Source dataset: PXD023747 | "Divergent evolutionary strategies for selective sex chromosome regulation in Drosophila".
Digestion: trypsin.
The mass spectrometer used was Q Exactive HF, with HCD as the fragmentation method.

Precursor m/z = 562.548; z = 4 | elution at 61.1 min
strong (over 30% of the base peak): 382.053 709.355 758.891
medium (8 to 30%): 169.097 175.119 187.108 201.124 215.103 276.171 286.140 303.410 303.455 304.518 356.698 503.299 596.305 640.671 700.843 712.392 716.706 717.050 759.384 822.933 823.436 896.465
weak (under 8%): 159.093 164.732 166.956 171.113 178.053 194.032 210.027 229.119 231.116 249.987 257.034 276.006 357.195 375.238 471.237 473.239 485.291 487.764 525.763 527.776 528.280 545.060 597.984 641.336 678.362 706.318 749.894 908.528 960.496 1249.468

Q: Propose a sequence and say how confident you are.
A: VDLGAFKVPEHLNDAYFRR
Certainty: 0.99

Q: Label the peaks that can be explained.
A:
175.119 → y1
712.392 → y5
356.698 → y5++
471.237 → y7++
527.776 → y8++
596.305 → y9++
709.355 → y11++
473.239 → y11+++
758.891 → y12++
822.933 → y13++
896.465 → y14++
597.984 → y14+++
960.496 → y16++
640.671 → y16+++
678.362 → y17+++
716.706 → y18+++
215.103 → b2
700.843 → y11-NH3++
759.384 → b14-H2O++
187.108 → a2
171.113 → LG internal
201.124 → DL-CO internal
229.119 → DL internal
276.171 → FK internal
286.140 → DLG internal
375.238 → FKV internal
706.318 → PEHLND internal
528.280 → y8++ iso1
823.436 → y13++ iso1

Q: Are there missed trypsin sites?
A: The sequence shows 2: after K7 and R18.

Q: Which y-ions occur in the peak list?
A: y1, y5, y7, y8, y9, y11, y12, y13, y14, y16, y17 and y18.